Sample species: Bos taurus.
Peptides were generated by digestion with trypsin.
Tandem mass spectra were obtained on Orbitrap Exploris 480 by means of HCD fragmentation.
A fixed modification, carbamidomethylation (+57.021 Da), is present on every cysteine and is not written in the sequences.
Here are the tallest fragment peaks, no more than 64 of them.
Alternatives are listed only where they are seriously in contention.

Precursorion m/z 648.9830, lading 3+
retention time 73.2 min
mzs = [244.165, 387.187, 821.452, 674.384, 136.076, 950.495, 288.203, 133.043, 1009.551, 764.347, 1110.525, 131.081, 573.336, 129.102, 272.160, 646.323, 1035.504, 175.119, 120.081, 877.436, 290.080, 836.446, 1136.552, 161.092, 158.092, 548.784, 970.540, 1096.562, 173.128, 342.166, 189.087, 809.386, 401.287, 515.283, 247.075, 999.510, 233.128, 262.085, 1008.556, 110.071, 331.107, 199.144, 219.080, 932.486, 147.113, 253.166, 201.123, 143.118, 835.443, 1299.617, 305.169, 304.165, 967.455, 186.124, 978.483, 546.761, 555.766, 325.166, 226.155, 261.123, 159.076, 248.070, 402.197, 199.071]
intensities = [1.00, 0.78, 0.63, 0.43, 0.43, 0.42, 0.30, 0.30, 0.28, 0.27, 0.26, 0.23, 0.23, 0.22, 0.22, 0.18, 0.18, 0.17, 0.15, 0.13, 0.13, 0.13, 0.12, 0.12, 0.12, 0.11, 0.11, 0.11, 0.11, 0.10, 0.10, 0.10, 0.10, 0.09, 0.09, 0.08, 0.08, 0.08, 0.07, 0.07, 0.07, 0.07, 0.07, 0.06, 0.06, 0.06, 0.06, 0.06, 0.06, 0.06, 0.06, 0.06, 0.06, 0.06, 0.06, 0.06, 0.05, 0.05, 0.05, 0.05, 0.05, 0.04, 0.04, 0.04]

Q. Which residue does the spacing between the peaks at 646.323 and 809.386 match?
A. The step is 163.063; tyrosine (Y) has residue mass 163.063 and matches it.

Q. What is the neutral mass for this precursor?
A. 1943.927 Da, i.e. (m/z − 1.00728) × 3.

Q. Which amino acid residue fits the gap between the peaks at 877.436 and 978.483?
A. Observed 101.047, residue mass 101.048, matched to threonine (T).

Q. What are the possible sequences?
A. KGTDIMYTGTLDCWRK, probability 0.99

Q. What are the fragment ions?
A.
129.102: y1-H2O
133.043: imm C(cam)
136.076: imm Y
147.113: y1
186.124: b2
325.166: y4 2+
402.197: b4
515.283: b5
646.323: b6
764.347: y5
809.386: b7
877.436: y6
967.455: b9
978.483: y7
1035.504: y8
1136.552: y9
1299.617: y10

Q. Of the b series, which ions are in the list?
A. b2, b4, b5, b6, b7 and b9.

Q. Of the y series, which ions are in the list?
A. y1, y4, y5, y6, y7, y8, y9 and y10.